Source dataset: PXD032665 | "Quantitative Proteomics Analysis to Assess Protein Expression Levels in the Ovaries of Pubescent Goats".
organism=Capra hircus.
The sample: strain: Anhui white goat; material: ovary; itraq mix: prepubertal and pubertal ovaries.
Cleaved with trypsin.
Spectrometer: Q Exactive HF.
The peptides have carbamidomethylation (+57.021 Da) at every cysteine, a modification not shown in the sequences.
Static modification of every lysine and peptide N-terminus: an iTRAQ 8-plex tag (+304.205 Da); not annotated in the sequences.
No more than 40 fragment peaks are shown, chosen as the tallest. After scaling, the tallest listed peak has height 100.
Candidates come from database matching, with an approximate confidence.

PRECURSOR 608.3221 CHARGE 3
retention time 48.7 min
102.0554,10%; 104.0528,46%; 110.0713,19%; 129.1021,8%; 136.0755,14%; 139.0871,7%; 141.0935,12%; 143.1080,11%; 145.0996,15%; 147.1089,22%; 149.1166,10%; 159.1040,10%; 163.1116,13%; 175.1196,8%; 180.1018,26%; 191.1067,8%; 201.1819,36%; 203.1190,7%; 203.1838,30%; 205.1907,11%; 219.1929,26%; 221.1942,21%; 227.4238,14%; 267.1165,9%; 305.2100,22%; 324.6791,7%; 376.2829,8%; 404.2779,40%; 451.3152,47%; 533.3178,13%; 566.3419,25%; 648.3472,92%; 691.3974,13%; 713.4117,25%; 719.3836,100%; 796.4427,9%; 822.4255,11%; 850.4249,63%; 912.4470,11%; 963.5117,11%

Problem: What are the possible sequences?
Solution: VEDAMLM[Oxidation]FDK, confident

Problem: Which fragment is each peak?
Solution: 102.0554 = E immonium; 104.0528 = M immonium; 305.2100 = whole tag; 376.2829 = a1; 404.2779 = b1; 451.3152 = y1; 533.3178 = b2; 566.3419 = y2; 648.3472 = b3; 713.4117 = y3; 719.3836 = b4; 796.4427 = y4-CH4SO; 822.4255 = a5; 850.4249 = b5; 963.5117 = b6

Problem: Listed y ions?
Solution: y1, y2 and y3.